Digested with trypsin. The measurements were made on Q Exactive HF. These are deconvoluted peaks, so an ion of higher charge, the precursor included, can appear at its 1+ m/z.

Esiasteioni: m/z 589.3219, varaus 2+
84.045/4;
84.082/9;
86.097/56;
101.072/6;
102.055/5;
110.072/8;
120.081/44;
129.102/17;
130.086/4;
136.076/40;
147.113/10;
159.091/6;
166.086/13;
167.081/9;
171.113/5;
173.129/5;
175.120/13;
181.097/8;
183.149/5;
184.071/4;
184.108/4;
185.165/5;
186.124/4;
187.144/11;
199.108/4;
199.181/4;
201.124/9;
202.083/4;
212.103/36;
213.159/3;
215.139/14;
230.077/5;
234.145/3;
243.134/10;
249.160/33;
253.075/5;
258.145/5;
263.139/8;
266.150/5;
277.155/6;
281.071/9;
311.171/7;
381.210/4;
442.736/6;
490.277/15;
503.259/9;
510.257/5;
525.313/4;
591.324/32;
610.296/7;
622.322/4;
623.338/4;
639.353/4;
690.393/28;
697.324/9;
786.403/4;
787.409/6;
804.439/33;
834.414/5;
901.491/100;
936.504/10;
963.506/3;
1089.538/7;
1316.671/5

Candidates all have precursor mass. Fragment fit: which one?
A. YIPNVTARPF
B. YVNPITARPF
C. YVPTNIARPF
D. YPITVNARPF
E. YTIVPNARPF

A; YIPNVTARPF. Match counts for b and y ions: 8 for A, 4 for B, 3 for C, 4 for D and 3 for E.

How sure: 0.99
Marked peaks: {"86.097": "immonium L/I", "120.081": "immonium F", "136.076": "immonium Y", "166.086": "y1", "173.129": "internal-VT-CO", "184.108": "internal-PN-CO", "201.124": "internal-VT", "212.103": "internal-PN", "249.160": "a2", "263.139": "y2", "277.155": "b2", "311.171": "internal-PNV", "442.736": "y8-NH3^2+", "490.277": "y4", "591.324": "y5", "639.353": "internal-PNVTAR", "690.393": "y6", "787.409": "y7-NH3", "804.439": "y7", "901.491": "y8"}